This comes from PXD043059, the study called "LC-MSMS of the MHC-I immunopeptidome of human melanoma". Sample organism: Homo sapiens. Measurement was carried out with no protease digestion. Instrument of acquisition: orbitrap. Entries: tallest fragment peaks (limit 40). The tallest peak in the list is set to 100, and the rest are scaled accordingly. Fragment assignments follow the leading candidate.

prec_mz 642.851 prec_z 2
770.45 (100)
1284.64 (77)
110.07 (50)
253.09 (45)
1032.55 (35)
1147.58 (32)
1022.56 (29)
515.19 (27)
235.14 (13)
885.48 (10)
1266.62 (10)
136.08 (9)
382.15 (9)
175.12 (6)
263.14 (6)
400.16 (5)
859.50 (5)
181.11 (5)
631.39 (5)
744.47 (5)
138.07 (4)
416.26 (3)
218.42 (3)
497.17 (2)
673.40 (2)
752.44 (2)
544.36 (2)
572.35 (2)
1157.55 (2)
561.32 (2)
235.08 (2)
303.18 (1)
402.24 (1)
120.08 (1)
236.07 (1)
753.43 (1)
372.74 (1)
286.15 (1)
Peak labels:
y(1) 175.12
y(4) 416.26
y(5) 544.36
y(6) 631.39
y(7) 744.47
y(7)^2 372.74
y(8) 859.50
y(9) 1022.56
y(10)^2 561.32
b(2) 263.14
a(2) 235.14
imm Y 136.08
Plausible peptides:
1) YVYDLSKGLAR (prob. 95%)
Modifications: none
Formula: C59H93N15O17
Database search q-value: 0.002
Source protein: Desumoylating isopeptidase 1 (DESI1, Q6ICB0)
Protein positions: 12-22
Organism: Homo sapiens
Neutral mass: 1283.687 Da
Order not shown by the fragments: G8-A10